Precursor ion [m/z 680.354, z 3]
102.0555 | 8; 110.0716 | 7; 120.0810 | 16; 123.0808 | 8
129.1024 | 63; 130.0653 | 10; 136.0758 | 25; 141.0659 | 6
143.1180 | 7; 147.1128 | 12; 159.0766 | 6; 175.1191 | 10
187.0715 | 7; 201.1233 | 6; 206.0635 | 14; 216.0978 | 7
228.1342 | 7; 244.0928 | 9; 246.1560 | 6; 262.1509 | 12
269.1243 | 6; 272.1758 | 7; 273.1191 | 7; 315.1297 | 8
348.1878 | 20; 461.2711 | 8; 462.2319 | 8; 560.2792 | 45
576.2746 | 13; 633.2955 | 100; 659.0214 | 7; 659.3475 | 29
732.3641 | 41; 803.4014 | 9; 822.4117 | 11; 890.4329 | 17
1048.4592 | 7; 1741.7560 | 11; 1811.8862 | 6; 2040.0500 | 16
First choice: KVNLDKEFESM(ox)QLLSNK (fairly confident, 90%)
Elemental formula: C88H147N23O30S | Theoretical neutral mass: 2038.0405 Da | Backbone bonds with an ion: 4 of 16 | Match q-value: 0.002 | Neutral mass: 2038.040 Da | Order taken from the database: K1-V2, N3-L13, S15-N16
Peak labels: 147.1128 = y1+ +K, 348.1878 = y3+ +SN, 461.2711 = y4+ +L, 1811.8862 = y15+, 129.1024 = y1-H2O+, 659.0214 = precursor-CH4SO+++, 102.0555 = immonium E, 120.0810 = immonium F

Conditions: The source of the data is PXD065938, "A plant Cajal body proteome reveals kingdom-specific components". The sample was obtained from Nicotiana benthamiana. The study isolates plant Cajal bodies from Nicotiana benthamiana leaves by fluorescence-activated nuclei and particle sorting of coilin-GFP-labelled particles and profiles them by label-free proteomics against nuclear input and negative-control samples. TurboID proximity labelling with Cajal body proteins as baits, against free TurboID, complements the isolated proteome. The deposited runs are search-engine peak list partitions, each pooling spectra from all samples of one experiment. The sample: material: leaf; extract: streptavidin-enriched biotinylated proteins; treatment: biotin labelling; method: Q Exactive HF, top7; pooled peak list. Protease: trypsin. The software merged each recognised isotope cluster into one peak at charge 1.